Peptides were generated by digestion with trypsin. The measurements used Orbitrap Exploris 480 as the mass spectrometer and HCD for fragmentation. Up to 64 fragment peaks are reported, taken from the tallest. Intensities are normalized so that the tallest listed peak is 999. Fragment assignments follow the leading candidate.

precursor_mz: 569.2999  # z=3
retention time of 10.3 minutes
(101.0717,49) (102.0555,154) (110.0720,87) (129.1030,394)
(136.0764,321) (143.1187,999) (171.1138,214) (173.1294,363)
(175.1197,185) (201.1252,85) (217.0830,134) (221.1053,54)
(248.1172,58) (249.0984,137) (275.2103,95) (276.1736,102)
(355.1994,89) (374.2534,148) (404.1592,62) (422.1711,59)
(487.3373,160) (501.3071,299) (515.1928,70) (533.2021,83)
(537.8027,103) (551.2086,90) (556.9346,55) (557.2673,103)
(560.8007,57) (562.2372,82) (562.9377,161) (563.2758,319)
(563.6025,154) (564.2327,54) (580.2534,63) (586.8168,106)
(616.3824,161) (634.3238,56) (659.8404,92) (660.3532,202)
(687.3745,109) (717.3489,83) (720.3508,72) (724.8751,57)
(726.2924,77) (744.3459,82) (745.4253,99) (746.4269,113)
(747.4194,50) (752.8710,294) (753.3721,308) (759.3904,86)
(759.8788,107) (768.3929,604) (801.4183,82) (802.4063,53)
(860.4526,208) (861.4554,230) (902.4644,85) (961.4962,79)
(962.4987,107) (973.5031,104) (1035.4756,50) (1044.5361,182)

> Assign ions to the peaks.
275.2103 y2 +KK; 501.3071 y4 +PE; 687.3745 y6 +GE; 801.4183 y7 +N; 902.4644 y8 +T; 973.5031 y9 +A; 1044.5361 y10 +A; 586.8168 y11(2+) +K; 660.3532 y12(2+) +F; 724.8751 y13(2+) +E; 768.3929 y14(2+) +S; 171.1138 b2 +GI; 129.1030 y1-H2O; 759.3904 y14-H2O(2+); 759.8788 y14-NH3(2+); 143.1187 a2; 355.1994 int. PEK; 102.0555 E immonium

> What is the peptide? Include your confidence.
GISEFKAATNGEPEKK
Match probability: 0.99

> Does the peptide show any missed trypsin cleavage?
Missed after K6 and K15; count 2.

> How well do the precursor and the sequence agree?
Expected m/z 569.2967; deviation +5.6 ppm.

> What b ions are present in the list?
b2.